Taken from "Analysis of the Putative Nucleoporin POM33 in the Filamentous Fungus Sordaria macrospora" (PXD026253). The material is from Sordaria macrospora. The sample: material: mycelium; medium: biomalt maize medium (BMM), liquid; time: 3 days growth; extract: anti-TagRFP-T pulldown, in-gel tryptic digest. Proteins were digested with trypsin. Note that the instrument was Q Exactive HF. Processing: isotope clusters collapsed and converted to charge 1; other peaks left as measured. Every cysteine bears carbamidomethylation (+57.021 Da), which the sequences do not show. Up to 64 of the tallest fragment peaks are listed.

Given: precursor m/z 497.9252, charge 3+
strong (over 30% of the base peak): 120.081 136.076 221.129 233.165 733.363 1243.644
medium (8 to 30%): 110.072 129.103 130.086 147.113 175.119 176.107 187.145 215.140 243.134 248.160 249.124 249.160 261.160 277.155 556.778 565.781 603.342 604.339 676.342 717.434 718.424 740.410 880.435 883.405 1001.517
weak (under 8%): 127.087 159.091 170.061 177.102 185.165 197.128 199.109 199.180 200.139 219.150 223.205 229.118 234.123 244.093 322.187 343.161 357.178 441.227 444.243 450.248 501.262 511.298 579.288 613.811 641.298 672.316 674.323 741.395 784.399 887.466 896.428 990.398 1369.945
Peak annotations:
147.113  y1
248.160  y2
603.342  y5
740.410  y6
887.466  y7
444.243  y7++
1001.517  y8
501.262  y8++
565.781  y9++
1243.644  y10
249.124  b2
129.103  y1-H2O
130.086  y1-NH3
556.778  y9-H2O++
221.129  a2
187.145  internal LT-CO
197.128  internal LT-H2O
215.140  internal LT
233.165  internal FL-CO
243.134  internal LE
244.093  internal EN
261.160  internal FL
357.178  internal LEN
110.072  imm H
120.081  imm F
Call: TFLENFHNQLTK, probability 0.99
Molecular formula: C68H102N18O20
Calculated mass: 1490.7518 Da
Matched intensity: 56%
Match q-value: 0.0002
Protein: FAD-binding PCMH-type domain-containing protein (SMACR_08015, A0A8S8ZRF8)
Protein's organism: Sordaria macrospora
Neutral mass: 1490.754 Da
Order not fixed by the main ion series: T1-F2, N8-L10